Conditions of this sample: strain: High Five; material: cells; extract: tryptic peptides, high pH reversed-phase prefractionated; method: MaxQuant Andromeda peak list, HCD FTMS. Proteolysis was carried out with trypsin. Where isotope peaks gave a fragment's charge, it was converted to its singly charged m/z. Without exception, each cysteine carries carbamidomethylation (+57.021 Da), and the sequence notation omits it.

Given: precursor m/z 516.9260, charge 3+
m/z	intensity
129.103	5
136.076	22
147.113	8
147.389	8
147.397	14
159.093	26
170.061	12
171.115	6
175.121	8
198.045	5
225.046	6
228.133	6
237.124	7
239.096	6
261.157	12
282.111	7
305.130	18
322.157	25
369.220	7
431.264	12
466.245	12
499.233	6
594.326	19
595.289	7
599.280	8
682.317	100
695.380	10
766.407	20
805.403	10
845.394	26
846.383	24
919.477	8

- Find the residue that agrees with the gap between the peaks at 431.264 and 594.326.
  The peaks are 163.062 apart, matching tyrosine (Y) with residue mass 163.063.

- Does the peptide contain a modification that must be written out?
  No modifications to list.

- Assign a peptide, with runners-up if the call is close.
  LNEQNPSATYGINK (prob. 99%)

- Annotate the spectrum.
  y_1 (147.11); y_2 (261.16); y_4 (431.26); y_5 (594.33); y_6 (695.38); y_7 (766.41); b_2 (228.13); b_5 (599.28); y_1-H2O (129.10); immonium Y (136.08)